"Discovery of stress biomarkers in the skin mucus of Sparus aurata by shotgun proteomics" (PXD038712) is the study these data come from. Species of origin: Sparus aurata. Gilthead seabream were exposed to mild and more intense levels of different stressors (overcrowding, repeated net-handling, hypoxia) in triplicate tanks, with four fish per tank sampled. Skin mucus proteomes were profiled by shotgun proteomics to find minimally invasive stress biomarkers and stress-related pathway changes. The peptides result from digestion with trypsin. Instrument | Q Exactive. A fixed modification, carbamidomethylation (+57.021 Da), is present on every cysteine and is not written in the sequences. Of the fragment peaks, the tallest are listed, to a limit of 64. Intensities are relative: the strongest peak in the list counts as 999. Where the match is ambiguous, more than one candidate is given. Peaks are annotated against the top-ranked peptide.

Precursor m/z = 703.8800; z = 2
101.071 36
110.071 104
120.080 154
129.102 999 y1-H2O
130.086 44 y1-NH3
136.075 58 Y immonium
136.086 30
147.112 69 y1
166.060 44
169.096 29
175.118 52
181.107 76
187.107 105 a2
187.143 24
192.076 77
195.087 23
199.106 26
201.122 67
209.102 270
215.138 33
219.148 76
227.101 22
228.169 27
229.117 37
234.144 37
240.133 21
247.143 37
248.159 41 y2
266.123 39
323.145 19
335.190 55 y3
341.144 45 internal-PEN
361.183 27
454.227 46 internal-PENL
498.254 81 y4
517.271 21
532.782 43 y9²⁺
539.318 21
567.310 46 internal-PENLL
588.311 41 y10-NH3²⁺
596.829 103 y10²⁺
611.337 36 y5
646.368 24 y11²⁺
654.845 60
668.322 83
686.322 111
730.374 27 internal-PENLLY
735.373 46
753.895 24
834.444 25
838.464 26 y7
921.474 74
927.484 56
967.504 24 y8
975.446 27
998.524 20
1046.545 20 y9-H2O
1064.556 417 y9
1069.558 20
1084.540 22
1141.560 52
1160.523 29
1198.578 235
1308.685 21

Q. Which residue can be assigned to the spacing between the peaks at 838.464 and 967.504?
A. The distance between the peaks is 129.040, which fits the residue mass of glutamate (E), 129.043.

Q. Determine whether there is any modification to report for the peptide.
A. No reportable modification.

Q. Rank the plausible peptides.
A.
  DVKPENLLYSTK (99%)

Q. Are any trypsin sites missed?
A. Count: 0.

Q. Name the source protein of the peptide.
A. non-specific serine/threonine protein kinase (MAPKAPK2, A0A671UNR9), residues 173 to 184.